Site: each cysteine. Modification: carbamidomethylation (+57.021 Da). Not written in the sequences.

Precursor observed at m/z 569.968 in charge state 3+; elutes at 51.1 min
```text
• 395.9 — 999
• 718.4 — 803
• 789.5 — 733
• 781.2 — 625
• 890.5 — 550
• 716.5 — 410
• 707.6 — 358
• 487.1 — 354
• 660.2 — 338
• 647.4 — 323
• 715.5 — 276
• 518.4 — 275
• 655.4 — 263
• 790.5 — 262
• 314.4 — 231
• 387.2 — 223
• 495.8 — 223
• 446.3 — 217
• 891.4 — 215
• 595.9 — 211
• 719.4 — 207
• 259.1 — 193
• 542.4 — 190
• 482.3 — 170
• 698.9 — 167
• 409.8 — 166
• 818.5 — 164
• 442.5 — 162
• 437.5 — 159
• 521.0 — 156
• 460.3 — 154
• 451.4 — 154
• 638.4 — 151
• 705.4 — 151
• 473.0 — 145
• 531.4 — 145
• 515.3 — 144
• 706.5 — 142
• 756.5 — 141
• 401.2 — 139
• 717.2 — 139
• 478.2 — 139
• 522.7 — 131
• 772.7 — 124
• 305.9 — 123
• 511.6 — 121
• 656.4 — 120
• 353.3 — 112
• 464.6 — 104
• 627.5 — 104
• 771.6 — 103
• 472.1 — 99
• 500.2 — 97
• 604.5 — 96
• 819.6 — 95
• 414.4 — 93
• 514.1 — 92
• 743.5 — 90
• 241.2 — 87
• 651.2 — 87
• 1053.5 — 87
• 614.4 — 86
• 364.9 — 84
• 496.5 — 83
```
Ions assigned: 518.4 y4+, 647.4 y5+ +E, 718.4 y6+ +A, 789.5 y7+ +A, 890.5 y8+ +T, 1053.5 y9+ +Y, 542.4 b4+, 655.4 b5+ +L, 818.5 b6+ +Y, 409.8 b6++, 460.3 b7++ +T, 495.8 b8++ +A, 531.4 b9++ +A, 595.9 b10++ +E, 660.2 b11++ +K, 716.5 b12++ +I, 781.2 b13++ +E, 638.4 b5-NH3+, 707.6 b12-H2O++, 627.5 a5+, 656.4 b5+ isotope, 719.4 y6+ isotope, 819.6 b6+ isotope, 891.4 y8+ isotope
Sequence: KREQLYTAAEKIEE, toss-up; KREQIYTAAEKIEE, toss-up
The I/L forms fit the peaks equally well.

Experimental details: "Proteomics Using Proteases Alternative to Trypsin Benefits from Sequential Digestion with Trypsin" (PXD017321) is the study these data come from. The sample is from Schizosaccharomyces pombe OY26. The sample: strain: oy26; material: whole cell lysate; extract: in-gel digest with GluC. Enzyme used for proteolysis: Glu-C. MS instrument: LTQ Orbitrap Elite | fragmentation: CID. Fragments were measured at unit resolution, so match them within 0.5 m/z.